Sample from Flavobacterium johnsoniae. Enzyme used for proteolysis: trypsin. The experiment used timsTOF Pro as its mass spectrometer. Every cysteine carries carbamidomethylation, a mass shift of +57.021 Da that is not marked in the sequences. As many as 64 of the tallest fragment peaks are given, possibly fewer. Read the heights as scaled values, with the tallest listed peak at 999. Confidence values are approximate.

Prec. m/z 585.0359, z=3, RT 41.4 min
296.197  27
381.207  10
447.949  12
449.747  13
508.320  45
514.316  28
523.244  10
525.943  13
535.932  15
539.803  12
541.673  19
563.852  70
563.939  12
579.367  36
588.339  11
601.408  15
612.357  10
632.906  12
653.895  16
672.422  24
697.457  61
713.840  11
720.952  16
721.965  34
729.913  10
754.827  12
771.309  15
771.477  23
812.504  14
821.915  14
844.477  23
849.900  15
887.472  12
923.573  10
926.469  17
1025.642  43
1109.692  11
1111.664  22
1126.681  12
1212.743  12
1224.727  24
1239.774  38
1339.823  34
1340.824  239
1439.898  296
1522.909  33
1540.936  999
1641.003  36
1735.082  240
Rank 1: LVTVTITTARPGIIIGK
Confidence: 90%
Molecular formula: C80H145N21O22; Monoisotopic mass: 1752.0873 Da; Error: -0.8 ppm; Matched intensity: 69%; Cleavages seen: 7 of 16; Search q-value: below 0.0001; Source protein: Small ribosomal subunit protein uS3 (rpsC, A5FMZ4); Position in protein: 62-78; Taxon: Flavobacterium johnsoniae; Measured neutral mass: 1752.086 Da; Stretches of unproven order: L1-V2, T8-R10, P11-K17
Peak assignments: y7 (697.46); y10 +TAR (1025.64); y11 +T (1126.68); y11^2 (563.85); y12 +I (1239.77); y13 +T (1340.82); y14 +V (1439.90); y15 +T (1540.94); b5 (514.32); y15-H2O (1522.91); b3-H2O (296.20); b13-NH3^2 (653.90); p-NH3^3 (579.37)